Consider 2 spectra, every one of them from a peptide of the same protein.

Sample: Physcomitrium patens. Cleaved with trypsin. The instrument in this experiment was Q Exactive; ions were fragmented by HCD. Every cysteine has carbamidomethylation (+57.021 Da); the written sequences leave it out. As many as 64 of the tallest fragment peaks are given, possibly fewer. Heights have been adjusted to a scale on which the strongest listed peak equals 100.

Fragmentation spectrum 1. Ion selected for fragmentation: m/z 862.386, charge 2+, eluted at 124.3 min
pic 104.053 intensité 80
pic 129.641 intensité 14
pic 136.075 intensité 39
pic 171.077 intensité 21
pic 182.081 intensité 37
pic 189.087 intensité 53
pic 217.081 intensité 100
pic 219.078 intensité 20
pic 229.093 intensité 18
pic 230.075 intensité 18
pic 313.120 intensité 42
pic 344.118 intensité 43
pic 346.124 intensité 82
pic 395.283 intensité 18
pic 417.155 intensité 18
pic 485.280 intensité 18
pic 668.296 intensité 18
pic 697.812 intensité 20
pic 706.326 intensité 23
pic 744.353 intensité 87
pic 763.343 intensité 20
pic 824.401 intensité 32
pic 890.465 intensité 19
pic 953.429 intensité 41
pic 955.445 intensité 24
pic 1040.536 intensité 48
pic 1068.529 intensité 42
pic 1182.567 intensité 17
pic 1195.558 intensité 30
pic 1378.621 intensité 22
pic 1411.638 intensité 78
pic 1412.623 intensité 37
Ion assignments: immonium M at 104.053, immonium Y at 136.075, y1 at 182.081, a2 at 189.087, b2 at 217.081, int. GGN at 229.093, int. ND at 230.075, y2 at 313.120, int. GGND at 344.118, b3 at 346.124, b13-NH3 2+ at 697.812, b13 2+ at 706.326, b6 at 744.353, b8 at 955.445, a9 at 1040.536, b9 at 1068.529, b11 at 1182.567, b13 at 1411.638
Assignment: SEELERPNLGGNDMY - 99%

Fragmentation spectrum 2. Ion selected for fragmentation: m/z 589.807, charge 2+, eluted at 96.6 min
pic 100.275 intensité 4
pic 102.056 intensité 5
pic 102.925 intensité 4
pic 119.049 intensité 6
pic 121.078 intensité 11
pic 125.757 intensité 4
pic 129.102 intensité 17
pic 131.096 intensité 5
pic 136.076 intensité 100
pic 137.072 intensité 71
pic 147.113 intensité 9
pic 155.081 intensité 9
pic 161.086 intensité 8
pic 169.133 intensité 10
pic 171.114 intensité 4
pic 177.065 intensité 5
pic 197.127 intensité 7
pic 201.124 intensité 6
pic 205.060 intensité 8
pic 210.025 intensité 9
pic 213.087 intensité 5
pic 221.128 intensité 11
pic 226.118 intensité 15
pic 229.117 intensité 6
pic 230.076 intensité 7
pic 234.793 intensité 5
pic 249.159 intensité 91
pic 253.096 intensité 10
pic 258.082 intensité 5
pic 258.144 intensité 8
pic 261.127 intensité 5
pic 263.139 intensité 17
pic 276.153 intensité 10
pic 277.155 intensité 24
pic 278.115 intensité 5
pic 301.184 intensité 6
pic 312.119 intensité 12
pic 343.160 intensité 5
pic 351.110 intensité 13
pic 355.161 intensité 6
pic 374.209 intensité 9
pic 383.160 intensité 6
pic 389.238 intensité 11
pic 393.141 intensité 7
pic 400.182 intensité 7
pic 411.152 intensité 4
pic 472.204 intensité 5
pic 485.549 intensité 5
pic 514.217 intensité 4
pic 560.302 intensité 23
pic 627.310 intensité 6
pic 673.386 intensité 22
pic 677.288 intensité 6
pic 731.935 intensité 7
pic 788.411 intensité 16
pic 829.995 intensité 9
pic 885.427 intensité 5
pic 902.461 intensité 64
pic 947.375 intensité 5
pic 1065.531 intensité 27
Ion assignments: immonium E at 102.056, y1-H2O at 129.102, immonium Y at 136.076, y1 at 147.113, int. LG at 171.114, int. DL-CO at 201.124, int. DL at 229.117, int. ND at 230.076, a2 at 249.159, y2-H2O at 258.144, y2 at 276.153, b2 at 277.155, int. YN at 278.115, int. NDL at 343.160, y3 at 389.238, int. YND at 393.141, int. NDLG at 400.182, y5 at 560.302, y6 at 673.386, y7 at 788.411, y8-NH3 at 885.427, y8 at 902.461, y9 at 1065.531
Assignment: IYNDLGNIEK - 99%

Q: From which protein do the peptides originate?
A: Lipoxygenase (LOC112292817, A4ZFY7).

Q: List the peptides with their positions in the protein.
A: IYNDLGNIEK (265-274), SEELERPNLGGNDMY (275-289).

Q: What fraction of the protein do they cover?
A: The sequence coverage is 25 of 938 residues, equal to 3%.